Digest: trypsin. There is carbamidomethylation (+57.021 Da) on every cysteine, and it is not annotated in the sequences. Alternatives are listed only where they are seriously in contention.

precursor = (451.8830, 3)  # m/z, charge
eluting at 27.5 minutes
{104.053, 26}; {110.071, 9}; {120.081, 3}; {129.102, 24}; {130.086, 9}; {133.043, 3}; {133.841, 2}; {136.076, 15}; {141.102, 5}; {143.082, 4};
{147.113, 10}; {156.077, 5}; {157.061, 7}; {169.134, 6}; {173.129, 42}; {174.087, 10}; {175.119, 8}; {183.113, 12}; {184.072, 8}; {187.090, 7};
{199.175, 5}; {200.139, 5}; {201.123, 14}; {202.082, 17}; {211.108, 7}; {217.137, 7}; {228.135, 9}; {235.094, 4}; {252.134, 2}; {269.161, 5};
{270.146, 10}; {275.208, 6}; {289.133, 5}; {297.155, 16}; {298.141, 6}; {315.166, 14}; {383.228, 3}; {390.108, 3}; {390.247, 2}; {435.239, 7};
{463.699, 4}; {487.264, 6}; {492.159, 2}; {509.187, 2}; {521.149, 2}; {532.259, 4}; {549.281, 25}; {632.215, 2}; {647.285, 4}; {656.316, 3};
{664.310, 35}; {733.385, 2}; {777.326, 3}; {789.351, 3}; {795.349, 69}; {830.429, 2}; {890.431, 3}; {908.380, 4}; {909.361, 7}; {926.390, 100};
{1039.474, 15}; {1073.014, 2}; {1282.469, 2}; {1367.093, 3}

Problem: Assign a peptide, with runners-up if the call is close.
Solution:
1. INSIMMDNCKK, probability 99%

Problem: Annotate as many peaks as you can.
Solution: 926.390: y7, 795.349: y6, 173.129: internal SI-CO, 664.310: y5, 104.053: immonium M, 549.281: y4, 129.102: y1-H2O, 202.082: internal NS, 297.155: b3-H2O, 1039.474: y8, 315.166: b3, 201.123: internal SI, 183.113: internal SI-H2O, 174.087: internal NS-CO, 147.113: y1, 228.135: b2, 130.086: y1-NH3, 184.072: internal NS-H2O, 211.108: b2-NH3, 909.361: y7-NH3, 435.239: y3, 298.141: b3-NH3, 275.208: y2, 289.133: internal CK, 200.139: a2, 463.699: y7++, 647.285: y5-NH3, 908.380: y7-H2O, 532.259: y4-NH3, 390.108: internal DNC, 133.043: immonium C(cam), 492.159: internal MMDN, 521.149: internal MDNC

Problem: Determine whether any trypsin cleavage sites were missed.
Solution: Missed cleavage count: 1; located after K10.